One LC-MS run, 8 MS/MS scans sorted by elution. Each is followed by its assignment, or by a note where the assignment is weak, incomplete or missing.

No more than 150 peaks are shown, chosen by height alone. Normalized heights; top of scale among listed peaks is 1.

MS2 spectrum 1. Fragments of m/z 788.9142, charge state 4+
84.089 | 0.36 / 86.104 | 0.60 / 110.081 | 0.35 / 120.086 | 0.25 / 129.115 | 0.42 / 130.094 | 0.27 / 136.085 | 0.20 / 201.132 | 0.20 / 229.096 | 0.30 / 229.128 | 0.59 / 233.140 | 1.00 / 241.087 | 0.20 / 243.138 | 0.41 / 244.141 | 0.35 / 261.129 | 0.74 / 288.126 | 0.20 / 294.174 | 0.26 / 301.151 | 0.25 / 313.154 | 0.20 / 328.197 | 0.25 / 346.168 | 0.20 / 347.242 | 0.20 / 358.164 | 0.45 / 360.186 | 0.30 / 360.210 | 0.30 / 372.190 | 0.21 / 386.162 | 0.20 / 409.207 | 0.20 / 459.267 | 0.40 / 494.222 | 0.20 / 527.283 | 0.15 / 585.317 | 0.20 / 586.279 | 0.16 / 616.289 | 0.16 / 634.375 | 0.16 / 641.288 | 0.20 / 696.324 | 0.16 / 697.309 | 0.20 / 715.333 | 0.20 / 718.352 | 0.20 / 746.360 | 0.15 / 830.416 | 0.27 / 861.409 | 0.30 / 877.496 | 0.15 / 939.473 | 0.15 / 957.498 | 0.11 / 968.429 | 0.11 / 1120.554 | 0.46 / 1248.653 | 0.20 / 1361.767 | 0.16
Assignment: NNDKIEFLTPYVVEEIKGDASGVSSLSIK
Conf.: toss-up, 60%
Peaks accounted for: 634.375 (y6) | 696.324 (b6-18) | 697.309 (b6-17) | 861.409 (b7) | 877.496 (y9) | 1361.767 (y14)

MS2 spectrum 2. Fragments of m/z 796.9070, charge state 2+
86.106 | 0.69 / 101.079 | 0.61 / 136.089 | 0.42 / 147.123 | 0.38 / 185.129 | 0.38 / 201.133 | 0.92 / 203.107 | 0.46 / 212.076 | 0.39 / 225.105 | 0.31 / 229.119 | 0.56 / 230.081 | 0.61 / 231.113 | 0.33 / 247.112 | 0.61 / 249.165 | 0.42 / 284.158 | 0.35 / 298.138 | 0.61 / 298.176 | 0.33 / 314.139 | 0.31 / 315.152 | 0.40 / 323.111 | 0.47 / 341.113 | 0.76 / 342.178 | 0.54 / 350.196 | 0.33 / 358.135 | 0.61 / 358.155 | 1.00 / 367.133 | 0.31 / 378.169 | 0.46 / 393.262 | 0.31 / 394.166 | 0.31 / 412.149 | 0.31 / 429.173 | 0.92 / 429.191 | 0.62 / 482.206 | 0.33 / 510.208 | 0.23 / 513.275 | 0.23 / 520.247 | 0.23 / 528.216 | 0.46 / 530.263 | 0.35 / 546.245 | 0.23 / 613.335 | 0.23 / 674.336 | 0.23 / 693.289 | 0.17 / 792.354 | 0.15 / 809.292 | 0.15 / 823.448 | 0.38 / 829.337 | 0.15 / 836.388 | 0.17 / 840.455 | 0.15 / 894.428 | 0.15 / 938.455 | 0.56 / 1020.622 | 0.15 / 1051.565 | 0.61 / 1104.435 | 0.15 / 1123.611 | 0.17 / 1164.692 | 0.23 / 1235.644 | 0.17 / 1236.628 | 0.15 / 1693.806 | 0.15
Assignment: DNQAIIDSLTEFVK
Conf.: very likely, 90%
Peaks accounted for: 230.081 (b2) | 341.113 (b3-17) | 358.135 (b3) | 412.149 (b4-17) | 429.173 (b4) | 823.448 (y7) | 1051.565 (y9)

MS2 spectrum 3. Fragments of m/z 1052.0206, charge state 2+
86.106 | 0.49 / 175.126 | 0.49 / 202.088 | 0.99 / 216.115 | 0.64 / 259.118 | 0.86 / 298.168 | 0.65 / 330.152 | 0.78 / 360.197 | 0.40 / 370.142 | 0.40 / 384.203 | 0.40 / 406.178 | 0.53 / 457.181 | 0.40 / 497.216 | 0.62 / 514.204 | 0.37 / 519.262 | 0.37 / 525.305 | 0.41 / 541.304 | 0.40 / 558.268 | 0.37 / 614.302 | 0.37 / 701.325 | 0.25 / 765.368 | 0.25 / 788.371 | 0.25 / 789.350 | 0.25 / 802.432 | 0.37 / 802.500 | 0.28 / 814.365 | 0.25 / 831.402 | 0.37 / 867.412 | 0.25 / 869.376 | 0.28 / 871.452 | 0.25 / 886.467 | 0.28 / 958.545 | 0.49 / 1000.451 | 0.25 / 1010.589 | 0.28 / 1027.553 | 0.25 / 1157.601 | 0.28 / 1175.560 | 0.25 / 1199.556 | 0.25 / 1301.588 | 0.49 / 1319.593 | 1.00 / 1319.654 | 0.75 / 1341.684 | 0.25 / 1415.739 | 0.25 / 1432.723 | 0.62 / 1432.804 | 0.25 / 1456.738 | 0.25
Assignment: NSGAILDIGSGC[Carbamidomethyl]GVLGLLC[Carbamidomethyl]AR
Conf.: toss-up, 60%
Peaks accounted for: 519.262 (y4) | 765.368 (y15-18^2) | 958.545 (y9) | 1319.654 (y13) | 1415.739 (y14-17) | 1432.723 (y14)

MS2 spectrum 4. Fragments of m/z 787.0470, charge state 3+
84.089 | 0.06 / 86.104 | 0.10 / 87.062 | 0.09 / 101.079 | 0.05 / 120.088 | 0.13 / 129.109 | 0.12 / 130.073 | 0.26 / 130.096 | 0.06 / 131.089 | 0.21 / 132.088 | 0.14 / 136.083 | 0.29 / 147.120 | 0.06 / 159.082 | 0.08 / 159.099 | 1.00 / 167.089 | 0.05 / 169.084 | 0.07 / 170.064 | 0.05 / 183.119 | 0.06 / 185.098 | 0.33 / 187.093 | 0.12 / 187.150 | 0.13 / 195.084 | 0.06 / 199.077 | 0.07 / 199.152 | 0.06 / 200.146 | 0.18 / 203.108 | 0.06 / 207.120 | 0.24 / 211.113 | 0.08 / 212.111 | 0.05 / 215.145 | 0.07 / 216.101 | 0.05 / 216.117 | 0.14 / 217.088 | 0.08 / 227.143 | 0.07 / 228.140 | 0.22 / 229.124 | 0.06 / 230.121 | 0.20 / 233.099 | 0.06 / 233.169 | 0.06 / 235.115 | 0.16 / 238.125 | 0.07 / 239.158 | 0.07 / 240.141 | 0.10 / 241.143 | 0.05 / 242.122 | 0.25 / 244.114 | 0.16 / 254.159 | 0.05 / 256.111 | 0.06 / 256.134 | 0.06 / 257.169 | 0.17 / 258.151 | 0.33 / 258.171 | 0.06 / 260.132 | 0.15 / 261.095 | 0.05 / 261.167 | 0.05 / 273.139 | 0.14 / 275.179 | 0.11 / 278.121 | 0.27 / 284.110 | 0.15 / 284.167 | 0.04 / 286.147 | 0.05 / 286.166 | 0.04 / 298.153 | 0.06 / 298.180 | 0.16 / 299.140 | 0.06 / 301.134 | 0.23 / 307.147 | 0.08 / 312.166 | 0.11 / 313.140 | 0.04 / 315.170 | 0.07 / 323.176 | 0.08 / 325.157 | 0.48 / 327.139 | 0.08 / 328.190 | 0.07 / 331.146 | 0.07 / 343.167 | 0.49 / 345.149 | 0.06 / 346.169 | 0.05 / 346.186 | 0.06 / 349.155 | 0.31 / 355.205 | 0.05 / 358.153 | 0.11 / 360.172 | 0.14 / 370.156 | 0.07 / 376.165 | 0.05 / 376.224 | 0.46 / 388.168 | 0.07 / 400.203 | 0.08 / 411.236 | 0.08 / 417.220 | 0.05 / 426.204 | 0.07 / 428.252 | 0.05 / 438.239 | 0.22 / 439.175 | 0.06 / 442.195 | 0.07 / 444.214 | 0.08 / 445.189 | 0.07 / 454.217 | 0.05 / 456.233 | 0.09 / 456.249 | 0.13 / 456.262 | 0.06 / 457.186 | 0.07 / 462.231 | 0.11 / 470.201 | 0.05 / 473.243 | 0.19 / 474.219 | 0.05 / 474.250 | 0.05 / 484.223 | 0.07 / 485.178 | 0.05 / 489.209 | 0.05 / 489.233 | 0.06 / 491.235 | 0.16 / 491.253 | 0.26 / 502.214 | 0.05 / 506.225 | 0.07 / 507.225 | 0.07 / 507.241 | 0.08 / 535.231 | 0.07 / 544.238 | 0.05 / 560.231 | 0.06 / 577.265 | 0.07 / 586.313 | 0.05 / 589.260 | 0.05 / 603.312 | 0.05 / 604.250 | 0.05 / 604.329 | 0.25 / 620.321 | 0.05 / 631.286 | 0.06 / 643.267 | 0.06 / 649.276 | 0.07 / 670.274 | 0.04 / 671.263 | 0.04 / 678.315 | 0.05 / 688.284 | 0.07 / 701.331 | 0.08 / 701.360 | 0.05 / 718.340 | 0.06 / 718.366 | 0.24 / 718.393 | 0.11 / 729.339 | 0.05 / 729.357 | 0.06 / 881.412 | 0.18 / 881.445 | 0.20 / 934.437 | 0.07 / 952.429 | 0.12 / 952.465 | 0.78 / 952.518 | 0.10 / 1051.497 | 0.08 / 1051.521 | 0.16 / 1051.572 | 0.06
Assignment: SATTLFGSGWNWVAYNLDTQK
Conf.: very likely, 90%
Peaks accounted for: 343.167 (b4-18) | 349.155 (internal AYN) | 358.153 (internal GWN) | 376.224 (y3) | 444.214 (internal NLDT) | 456.249 (b5-18) | 473.243 (y4-18) | 474.219 (y4-17) | 474.250 (y4-18 isotope) | 491.253 (y4) | 506.225 (internal YNLD) | 586.313 (y5-18) | 603.312 (b6-18) | 604.329 (y5) | 701.360 (y6-17) | 718.366 (y6) | 881.445 (y7) | 934.437 (y16-18^2) | 952.465 (y8)

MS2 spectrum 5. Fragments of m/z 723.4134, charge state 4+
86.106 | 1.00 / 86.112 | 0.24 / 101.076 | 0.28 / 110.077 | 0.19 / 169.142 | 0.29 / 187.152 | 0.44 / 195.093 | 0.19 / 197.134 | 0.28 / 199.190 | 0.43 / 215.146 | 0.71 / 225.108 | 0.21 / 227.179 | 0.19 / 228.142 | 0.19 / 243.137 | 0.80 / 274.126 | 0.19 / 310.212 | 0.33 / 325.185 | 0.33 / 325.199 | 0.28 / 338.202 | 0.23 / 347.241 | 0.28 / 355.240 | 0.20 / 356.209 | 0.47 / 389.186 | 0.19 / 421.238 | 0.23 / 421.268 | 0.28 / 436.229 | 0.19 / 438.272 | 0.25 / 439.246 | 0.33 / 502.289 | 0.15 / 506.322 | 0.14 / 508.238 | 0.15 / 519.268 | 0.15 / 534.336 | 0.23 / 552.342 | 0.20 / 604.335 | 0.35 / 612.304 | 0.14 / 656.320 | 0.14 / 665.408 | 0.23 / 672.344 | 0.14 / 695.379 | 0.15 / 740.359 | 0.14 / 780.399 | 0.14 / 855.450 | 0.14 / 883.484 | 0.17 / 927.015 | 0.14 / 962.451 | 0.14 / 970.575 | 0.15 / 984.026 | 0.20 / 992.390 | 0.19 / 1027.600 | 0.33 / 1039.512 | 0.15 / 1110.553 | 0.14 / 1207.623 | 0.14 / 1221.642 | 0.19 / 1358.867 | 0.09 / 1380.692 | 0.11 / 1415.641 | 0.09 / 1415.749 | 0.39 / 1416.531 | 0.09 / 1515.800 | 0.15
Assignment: ELLTIIIQNPLNIGHGHGPLNLWSIK
Conf.: toss-up, 60%
Peaks accounted for: 243.137 (b2) | 338.202 (b3-18) | 552.342 (b5-18) | 927.015 (y17^2) | 970.575 (y8) | 984.026 (y18^2) | 1027.600 (y9) | 1415.749 (y13)

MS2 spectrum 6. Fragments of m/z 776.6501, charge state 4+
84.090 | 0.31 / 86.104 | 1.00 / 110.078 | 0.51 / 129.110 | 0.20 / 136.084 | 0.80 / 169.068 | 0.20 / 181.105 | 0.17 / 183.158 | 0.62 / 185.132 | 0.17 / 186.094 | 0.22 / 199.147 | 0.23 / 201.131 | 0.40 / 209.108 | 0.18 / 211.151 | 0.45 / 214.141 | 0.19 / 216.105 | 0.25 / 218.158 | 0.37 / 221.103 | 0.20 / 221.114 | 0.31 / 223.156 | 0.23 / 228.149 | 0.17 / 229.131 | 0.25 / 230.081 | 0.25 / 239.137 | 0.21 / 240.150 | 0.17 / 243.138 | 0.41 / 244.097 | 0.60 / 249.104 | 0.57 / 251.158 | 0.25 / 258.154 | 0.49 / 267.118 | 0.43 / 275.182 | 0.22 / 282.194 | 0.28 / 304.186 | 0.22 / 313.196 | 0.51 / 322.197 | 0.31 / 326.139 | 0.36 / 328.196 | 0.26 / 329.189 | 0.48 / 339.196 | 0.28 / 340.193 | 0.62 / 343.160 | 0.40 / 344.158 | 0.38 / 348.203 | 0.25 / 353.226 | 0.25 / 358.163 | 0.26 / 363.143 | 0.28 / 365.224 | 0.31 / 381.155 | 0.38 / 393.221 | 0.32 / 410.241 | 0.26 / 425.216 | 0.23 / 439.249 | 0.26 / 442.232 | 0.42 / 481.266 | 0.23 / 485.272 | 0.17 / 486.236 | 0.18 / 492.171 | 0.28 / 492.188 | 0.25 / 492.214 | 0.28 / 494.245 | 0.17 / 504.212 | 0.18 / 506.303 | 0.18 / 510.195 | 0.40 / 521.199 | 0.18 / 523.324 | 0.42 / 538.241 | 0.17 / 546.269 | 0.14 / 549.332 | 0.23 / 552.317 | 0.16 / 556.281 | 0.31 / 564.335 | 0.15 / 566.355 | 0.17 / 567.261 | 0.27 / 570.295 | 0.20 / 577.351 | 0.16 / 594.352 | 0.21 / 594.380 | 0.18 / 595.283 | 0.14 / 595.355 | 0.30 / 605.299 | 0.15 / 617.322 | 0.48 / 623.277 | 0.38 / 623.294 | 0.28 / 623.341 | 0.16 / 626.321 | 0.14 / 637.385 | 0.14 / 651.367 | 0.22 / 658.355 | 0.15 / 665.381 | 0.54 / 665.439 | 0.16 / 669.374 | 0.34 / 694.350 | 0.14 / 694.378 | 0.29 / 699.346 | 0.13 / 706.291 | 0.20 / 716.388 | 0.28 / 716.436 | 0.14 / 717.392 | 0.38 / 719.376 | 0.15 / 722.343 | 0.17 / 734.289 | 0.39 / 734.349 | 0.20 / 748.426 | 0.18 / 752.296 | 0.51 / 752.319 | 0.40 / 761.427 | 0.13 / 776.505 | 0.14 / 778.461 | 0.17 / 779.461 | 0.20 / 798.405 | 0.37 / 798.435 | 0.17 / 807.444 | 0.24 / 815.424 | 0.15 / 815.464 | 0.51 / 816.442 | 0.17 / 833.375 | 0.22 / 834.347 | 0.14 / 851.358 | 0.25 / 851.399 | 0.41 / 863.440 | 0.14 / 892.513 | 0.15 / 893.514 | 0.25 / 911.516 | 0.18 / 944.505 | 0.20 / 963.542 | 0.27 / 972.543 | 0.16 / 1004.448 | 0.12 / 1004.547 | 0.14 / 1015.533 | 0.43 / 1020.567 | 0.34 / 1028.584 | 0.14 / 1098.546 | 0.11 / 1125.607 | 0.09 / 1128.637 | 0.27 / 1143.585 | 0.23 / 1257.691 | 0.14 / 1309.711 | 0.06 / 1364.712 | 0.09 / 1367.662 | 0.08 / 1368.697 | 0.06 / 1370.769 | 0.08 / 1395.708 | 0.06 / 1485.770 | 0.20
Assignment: EHNELEVIDTPLEVDLEIAHLAYIEAK
Conf.: very likely, 90%
Peaks accounted for: 339.196 (y9^3) | 363.143 (b3-18) | 381.155 (b3) | 492.188 (b4-18) | 510.195 (b4) | 595.283 (a5) | 623.277 (b5) | 623.341 (y5) | 694.378 (y6) | 752.319 (b6) | 833.375 (b7-18) | 834.347 (b7-17) | 851.399 (b7) | 944.505 (y8) | 1004.547 (y18-17^2) | 1128.637 (y10) | 1257.691 (y11) | 1370.769 (y12) | 1485.770 (y13)

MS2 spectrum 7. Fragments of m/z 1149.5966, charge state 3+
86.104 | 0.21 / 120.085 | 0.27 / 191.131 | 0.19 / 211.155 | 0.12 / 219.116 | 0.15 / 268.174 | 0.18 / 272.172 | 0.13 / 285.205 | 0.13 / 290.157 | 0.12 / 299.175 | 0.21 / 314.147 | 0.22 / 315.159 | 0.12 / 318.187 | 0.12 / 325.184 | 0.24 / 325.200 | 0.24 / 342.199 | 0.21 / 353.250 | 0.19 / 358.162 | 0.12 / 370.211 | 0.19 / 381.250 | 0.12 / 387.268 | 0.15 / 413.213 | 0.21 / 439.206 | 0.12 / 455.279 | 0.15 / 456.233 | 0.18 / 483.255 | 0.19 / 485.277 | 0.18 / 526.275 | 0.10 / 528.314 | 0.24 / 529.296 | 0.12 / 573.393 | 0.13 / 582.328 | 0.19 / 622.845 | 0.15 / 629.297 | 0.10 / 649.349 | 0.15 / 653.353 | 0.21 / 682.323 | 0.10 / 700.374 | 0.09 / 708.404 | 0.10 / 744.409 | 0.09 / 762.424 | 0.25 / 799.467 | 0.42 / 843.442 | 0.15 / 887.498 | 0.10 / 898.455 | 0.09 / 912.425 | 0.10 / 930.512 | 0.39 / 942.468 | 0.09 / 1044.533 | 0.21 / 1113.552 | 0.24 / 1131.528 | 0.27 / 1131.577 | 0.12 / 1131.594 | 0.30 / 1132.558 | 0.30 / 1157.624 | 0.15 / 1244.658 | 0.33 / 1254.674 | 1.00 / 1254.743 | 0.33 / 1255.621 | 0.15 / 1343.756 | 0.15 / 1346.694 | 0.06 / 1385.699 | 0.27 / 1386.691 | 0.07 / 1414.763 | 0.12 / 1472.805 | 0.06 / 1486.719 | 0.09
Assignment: FPLGISFPAGSGLVAFAAVTGTMPLNMPESVLVR
Conf.: very likely, 90%
Peaks accounted for: 325.184 (internal PLN) | 381.250 (internal PLGI) | 387.268 (y3) | 483.255 (internal PAGSGL) | 528.314 (b5) | 682.323 (internal PLNMPE) | 744.409 (b7-18) | 762.424 (b7) | 799.467 (y7) | 930.512 (b9) | 1044.533 (y9) | 1113.552 (b12-18) | 1131.577 (b12) | 1157.624 (y10) | 1244.658 (b13) | 1254.674 (y11) | 1385.699 (y12) | 1386.691 (y12 isotope) | 1414.763 (b15)

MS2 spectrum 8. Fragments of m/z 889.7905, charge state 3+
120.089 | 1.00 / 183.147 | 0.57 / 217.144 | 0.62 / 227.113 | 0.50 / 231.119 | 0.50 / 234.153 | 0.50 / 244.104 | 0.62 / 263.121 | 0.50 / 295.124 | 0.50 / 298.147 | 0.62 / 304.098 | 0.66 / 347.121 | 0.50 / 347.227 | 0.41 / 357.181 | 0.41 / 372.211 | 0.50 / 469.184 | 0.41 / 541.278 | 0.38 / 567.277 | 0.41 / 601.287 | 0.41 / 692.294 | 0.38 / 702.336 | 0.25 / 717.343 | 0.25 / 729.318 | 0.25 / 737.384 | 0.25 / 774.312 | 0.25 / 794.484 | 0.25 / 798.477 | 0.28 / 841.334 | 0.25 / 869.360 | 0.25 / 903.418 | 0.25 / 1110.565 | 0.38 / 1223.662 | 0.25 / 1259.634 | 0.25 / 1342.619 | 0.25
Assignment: FTLNEPEAPFLANLGMDFLSILSK
Conf.: toss-up, 60%
Peaks accounted for: 347.227 (y3) | 702.336 (b6) | 1110.565 (y10) | 1223.662 (y11) | 1259.634 (b11)

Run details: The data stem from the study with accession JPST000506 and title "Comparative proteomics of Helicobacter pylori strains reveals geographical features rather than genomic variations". Experimental condition: organism: Helicobacter pylori. Digestion: trypsin.